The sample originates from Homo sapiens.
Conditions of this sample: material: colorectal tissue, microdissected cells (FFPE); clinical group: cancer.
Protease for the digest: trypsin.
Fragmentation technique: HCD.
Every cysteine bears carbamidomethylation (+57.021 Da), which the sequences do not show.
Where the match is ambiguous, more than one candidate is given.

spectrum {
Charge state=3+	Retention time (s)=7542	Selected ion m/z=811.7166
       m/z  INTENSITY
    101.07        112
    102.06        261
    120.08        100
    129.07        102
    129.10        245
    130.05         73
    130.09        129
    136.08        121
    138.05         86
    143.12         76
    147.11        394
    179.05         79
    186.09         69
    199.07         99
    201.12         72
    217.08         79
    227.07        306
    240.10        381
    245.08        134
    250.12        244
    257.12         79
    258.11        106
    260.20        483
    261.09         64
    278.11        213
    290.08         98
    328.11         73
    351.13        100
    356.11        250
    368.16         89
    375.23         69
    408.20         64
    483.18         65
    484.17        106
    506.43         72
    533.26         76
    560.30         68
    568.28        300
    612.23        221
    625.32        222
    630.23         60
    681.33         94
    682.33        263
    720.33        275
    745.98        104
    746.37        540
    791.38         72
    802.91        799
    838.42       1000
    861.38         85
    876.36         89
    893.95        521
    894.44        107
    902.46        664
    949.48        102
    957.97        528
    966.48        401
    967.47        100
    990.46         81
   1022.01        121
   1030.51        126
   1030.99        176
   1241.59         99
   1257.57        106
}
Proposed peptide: EDEQQQALQDIASRCTANDLK (confidence 99%)
Elemental formula: C97H161N31O40S
Monoisotopic mass: 2432.1238 Da
Mass error: +1.7 ppm
From protein: DNA ligase 3 (LIG3, P49916)
Location: 390-410
Precursor neutral mass: 2432.128 Da
Residues the ladder does not order: E1-D2, D10-I11, A12-T16, A17-N18
Fragment ions:
838.42,y15++
802.91,y14++
902.46,y16++
746.37,y13++
957.97,y17-NH3++
893.95,y16-NH3++
260.20,y2
966.48,y17++
147.11,y1
240.10,internal EQ-H2O
227.07,b2-H2O
568.28,y10++
682.33,y12++
102.06,a1
356.11,b3-H2O
129.10,y1-H2O
612.23,b5-H2O
245.08,b2
130.09,y1-NH3
1030.51,y18++
1022.01,y18-NH3++
101.07,Imm-Q
484.17,b4-H2O
258.11,internal EQ
217.08,a2
257.12,internal QQ
375.23,y3
186.09,internal AN
560.30,y5
630.23,b5